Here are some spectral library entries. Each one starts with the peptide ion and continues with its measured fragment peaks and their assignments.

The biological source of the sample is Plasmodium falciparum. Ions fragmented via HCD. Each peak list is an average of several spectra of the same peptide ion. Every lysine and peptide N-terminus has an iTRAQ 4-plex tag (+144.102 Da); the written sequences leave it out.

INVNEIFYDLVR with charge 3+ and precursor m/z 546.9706
[925.516,0.091] [y7] [827.476,0.121] [b6]
[812.431,1.000] [y6] [795.406,0.032] [y6-NH3]
[782.456,0.030] [714.392,0.961] [b5]
[712.388,0.039] [697.366,0.060] [b5-NH3]
[696.380,0.030] [b5-H2O] [686.396,0.121] [a5]
[665.363,0.654] [y5] [585.349,0.549] [b4]
[557.353,0.056] [a4] [539.251,0.040] [int(IFYD)]
[502.299,0.425] [y4] [488.333,0.028]
[485.273,0.051] [y4-NH3] [471.306,0.496] [b3]
[443.311,0.169] [a3] [438.284,0.035]
[426.166,0.234] [int(FYD)] [404.300,0.050]
[392.182,0.069] [int(YDL)] [391.731,0.028]
[387.272,0.506] [y3] [382.726,0.057]
[372.237,0.437] [b2] [370.247,0.044] [y3-NH3]
[357.699,0.063] [349.186,0.066]
[311.139,0.047] [int(FY)] [293.178,0.031]
[291.215,0.157] [283.145,0.152] [int(FY-CO)]
[279.098,0.083] [int(YD)] [274.188,0.088] [y2]
[270.667,0.029] [258.194,0.123] [b1]
[257.161,0.093] [y2-NH3] [244.093,0.065] [int(NE)]
[233.165,0.050] [230.199,0.055] [a1]
[229.119,0.081] [int(DL)] [226.083,0.063] [int(NE-H2O)]
[215.139,0.042] [214.119,0.047] [int(NV)]
[213.646,0.050] [213.160,0.049] [int(LV)]
[201.124,0.080] [int(DL-CO)] [197.129,0.043]
[185.165,0.062] [int(LV-CO)] [183.149,0.040]
[177.112,0.052] [175.119,0.378] [y1]
[169.134,0.041] [166.087,0.031]
[158.093,0.059] [y1-NH3] [145.108,0.120] [tag ion]
[142.098,0.029] [136.076,0.406] [imm. Y]
[133.086,0.125] [130.050,0.033]
[129.102,0.048] [110.072,0.083]
Confidence: 99%